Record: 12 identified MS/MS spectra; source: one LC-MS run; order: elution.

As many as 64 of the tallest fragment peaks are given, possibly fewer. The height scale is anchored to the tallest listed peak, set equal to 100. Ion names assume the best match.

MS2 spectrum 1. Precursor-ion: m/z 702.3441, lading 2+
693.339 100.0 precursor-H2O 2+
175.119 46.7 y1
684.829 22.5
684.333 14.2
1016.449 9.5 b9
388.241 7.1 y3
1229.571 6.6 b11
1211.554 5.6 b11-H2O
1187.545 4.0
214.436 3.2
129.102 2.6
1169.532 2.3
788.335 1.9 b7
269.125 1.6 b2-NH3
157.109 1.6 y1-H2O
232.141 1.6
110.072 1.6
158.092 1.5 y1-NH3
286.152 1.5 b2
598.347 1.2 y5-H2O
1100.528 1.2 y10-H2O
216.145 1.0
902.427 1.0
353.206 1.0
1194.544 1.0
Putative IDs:
1) ERANGMELDGRR	probable
Share of listed intensity explained: 77%
Neutral mass: 1402.674 Da

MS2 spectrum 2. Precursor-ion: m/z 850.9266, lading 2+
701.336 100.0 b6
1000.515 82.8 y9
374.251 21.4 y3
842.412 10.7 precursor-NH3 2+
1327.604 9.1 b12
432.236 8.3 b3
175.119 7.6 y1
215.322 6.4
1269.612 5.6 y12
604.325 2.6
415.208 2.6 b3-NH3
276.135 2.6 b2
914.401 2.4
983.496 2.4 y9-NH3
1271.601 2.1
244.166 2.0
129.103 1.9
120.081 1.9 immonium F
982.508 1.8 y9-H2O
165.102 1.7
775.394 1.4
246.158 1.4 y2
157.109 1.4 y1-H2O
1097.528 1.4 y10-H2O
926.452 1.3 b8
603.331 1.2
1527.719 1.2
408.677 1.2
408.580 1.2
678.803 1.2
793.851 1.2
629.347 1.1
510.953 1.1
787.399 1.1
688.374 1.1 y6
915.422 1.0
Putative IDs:
1) FQRPGDPQSAQDKAR	secure
Share of listed intensity explained: 89%
Neutral mass: 1699.839 Da

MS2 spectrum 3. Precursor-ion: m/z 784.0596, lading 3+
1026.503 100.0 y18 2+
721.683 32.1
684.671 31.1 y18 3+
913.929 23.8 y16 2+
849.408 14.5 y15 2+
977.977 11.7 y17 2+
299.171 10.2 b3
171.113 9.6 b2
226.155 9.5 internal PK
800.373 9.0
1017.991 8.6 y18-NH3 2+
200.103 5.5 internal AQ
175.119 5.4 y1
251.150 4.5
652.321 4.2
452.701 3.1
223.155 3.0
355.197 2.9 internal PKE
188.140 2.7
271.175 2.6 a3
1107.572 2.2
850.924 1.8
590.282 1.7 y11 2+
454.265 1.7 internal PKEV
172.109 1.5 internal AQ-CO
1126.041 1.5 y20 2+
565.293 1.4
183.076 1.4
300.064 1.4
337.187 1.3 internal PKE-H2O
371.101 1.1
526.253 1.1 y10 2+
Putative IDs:
1) VAQPKEVYQQQQYGSGGRGNR	probable
Share of listed intensity explained: 78%
Neutral mass: 2349.157 Da

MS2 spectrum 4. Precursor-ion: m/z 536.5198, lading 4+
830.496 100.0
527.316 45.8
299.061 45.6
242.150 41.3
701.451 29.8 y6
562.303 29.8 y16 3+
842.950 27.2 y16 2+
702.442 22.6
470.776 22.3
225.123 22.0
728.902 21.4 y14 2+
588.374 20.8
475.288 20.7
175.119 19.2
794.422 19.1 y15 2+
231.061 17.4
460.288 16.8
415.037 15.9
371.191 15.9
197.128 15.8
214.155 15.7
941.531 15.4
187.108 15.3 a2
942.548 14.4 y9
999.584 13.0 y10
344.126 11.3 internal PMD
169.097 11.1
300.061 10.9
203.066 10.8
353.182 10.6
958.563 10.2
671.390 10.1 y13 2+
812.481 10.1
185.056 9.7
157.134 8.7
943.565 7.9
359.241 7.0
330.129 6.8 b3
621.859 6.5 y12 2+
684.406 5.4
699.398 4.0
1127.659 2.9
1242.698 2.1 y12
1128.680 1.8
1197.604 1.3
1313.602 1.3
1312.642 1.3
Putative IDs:
1) VDDEPMDVDKGPGSAKELIK	secure
Share of listed intensity explained: 26%
Neutral mass: 2142.050 Da
Likely co-fragmented peptide: IQEILTQVK [z=2] - b2 242.15, b3 371.19, y4 475.29, y5 588.37, y7 830.50

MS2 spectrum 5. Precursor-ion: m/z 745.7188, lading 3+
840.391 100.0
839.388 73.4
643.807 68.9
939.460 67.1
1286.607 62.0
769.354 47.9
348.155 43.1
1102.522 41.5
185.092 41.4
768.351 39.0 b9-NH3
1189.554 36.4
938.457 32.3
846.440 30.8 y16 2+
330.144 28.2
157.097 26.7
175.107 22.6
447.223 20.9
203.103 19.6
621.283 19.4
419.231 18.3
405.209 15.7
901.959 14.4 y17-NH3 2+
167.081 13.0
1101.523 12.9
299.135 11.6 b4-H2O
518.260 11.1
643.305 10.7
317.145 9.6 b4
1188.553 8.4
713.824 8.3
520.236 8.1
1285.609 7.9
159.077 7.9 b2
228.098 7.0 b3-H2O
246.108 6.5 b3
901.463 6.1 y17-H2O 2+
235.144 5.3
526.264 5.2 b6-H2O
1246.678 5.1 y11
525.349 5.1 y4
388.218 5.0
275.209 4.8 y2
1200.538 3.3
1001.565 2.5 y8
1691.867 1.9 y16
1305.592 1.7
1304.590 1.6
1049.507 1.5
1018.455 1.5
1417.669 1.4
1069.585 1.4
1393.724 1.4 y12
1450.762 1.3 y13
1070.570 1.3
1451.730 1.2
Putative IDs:
1) TGSAVQPGSGFSGTTDFIHLKK	probable
Share of listed intensity explained: 15%
Neutral mass: 2234.135 Da

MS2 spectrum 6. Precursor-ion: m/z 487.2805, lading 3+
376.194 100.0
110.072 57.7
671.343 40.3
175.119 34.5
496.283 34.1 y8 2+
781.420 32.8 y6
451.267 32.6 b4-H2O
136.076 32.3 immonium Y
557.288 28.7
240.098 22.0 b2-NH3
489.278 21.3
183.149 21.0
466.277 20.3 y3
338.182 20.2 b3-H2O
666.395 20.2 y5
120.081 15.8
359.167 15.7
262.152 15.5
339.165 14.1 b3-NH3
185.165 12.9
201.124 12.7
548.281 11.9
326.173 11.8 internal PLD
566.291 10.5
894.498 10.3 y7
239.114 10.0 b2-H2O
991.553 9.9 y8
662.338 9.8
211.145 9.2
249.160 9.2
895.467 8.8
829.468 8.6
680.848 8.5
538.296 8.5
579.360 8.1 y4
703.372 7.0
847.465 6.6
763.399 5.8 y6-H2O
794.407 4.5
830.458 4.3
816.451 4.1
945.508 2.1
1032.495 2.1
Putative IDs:
1) QQVLPLDSIYRK	secure
Share of listed intensity explained: 37%
Neutral mass: 1458.820 Da

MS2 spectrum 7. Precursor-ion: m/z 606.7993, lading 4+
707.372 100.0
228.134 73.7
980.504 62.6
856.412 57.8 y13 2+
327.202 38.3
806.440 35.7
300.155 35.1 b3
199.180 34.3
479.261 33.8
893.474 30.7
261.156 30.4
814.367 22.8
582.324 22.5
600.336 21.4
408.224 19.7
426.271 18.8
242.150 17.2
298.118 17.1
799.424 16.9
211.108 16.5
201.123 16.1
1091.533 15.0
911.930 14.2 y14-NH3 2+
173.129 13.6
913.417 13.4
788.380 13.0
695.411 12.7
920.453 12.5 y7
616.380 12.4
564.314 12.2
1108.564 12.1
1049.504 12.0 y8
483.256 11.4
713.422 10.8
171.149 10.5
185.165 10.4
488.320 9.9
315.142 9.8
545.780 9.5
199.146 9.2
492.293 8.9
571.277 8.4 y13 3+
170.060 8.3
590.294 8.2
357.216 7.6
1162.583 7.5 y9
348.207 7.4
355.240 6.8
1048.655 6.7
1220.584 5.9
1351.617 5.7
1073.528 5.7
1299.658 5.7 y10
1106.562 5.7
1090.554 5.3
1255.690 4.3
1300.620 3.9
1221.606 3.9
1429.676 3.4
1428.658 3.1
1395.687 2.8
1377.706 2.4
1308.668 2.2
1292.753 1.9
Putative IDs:
1) ADLVWQPWEHLESSWEKQR	probable
Share of listed intensity explained: 14%
Neutral mass: 2423.168 Da
Likely co-fragmented peptide: VQVVSSLQSSVVEAFNK [z=3] - b2 228.13, y2 261.16, b3 327.20, y3 408.22, b4 426.27, y4 479.26, b6 600.34, y6 707.37, b7 713.42, y7 806.44, y8 893.47, y9 980.50, y10 1108.56

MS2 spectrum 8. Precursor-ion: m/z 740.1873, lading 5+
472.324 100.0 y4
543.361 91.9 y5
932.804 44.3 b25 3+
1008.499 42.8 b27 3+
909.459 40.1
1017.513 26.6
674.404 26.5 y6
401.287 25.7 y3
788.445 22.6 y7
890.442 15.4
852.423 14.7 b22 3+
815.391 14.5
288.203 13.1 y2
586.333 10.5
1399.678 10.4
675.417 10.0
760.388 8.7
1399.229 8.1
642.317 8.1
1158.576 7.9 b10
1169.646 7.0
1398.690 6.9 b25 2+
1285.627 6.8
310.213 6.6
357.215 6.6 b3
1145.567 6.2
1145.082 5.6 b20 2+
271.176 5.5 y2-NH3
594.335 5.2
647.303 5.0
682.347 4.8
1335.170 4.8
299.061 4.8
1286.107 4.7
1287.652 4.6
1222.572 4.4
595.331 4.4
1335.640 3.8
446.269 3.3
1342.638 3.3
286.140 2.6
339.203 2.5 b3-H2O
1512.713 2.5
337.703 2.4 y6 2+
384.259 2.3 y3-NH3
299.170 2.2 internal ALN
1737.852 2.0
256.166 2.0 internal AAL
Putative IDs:
1) VKETCQQLVEKPKDADSLFEHELGALNMAALLR	probable
Share of listed intensity explained: 64%
Neutral mass: 3695.900 Da

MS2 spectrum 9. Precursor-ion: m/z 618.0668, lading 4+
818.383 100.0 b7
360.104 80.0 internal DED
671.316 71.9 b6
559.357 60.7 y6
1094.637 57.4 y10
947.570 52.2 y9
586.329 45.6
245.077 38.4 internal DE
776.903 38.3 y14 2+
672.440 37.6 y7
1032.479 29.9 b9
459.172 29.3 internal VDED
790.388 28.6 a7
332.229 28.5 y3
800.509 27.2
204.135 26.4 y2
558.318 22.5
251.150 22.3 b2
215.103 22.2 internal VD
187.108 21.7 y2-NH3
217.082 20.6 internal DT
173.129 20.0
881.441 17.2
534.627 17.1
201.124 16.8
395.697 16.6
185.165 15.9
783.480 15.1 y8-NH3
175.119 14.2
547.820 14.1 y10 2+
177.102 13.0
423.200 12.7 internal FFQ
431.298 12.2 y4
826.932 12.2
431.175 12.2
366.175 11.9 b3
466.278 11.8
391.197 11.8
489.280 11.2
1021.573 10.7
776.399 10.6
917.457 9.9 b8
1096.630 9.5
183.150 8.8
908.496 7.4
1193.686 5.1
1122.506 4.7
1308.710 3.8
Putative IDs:
1) LHDTFGFVDEDVFFQLGAVKGK	secure
Share of listed intensity explained: 71%
Neutral mass: 2468.238 Da

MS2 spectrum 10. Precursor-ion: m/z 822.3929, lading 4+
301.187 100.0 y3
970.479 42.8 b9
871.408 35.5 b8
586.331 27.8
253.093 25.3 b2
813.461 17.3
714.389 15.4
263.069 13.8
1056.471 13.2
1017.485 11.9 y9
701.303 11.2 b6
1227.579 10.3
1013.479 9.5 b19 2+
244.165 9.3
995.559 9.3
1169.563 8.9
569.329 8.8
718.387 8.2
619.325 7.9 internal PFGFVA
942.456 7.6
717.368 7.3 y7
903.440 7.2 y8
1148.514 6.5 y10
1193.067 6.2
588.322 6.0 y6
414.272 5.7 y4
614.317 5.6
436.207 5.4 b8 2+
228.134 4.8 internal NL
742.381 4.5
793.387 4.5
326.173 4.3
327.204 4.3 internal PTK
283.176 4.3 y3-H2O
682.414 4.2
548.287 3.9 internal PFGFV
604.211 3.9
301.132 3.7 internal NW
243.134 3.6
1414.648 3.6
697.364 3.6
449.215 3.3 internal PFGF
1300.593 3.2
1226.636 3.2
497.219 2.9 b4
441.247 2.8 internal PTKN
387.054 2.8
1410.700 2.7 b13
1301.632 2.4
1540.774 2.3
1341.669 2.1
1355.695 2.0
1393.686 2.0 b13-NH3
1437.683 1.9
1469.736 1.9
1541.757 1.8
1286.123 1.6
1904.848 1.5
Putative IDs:
1) DHPFGFVAVPTKNPDGTMNLMNWECAIPGK	probable
Share of listed intensity explained: 59%
Neutral mass: 3285.542 Da

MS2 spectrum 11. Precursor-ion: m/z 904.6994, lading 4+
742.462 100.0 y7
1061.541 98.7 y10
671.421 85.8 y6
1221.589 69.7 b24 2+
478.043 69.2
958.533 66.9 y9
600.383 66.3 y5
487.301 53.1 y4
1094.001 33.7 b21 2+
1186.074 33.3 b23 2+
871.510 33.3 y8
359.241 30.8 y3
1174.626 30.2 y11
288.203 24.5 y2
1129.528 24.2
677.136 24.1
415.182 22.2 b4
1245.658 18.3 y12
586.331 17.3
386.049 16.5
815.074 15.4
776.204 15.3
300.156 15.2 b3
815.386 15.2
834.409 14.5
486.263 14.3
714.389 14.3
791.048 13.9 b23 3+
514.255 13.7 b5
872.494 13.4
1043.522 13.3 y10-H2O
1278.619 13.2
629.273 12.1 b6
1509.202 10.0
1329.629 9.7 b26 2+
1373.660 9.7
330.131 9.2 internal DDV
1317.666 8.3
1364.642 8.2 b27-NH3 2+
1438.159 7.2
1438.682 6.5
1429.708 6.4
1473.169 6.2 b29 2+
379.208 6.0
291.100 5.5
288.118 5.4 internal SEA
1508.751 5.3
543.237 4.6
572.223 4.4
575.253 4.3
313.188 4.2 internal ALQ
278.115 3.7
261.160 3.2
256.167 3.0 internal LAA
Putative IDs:
1) LADDVDLEQVANETHGHVGADLAALCSEAALQAIR	probable
Share of listed intensity explained: 71%
Neutral mass: 3614.768 Da

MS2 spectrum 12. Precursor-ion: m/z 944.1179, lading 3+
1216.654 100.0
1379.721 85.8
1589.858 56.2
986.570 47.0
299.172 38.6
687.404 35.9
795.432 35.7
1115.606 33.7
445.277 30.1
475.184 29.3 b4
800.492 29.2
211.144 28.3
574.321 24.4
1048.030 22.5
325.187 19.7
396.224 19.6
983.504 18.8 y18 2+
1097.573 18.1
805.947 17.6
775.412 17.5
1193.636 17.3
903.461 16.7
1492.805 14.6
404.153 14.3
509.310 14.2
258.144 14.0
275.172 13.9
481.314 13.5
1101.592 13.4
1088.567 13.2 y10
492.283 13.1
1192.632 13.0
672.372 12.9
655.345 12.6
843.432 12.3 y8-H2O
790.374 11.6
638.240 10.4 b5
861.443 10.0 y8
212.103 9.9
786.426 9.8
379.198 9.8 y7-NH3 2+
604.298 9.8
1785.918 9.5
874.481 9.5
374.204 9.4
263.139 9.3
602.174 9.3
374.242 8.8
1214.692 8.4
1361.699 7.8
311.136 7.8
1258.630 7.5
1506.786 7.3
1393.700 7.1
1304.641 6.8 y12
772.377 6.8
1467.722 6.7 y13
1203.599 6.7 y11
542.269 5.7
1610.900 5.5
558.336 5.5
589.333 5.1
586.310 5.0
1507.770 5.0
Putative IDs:
1) (-17.03)-QYEAYVQALEGKYTDLNSNDVTGLR	probable
Share of listed intensity explained: 11%
Neutral mass: 2829.332 Da
Likely co-fragmented peptide: LANPLYTEWILEAVQK [z=2] - y2 275.17, b3 299.17, y3 374.24, b4 396.22, y4 445.28, b5 509.31, y5 574.32, b6 672.37, y6 687.40, y7 800.49, y8 986.57, y9 1115.61, y10 1216.65, y11 1379.72, y12 1492.81, y13 1589.86

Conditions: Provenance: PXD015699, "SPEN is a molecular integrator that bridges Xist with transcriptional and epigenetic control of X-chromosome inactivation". The sample under study is from Mus musculus. Experimental condition: material: nuclear extract; extract: GFP-trap immunoprecipitate. Protease used: trypsin. Acquired on Q Exactive HF-X with HCD.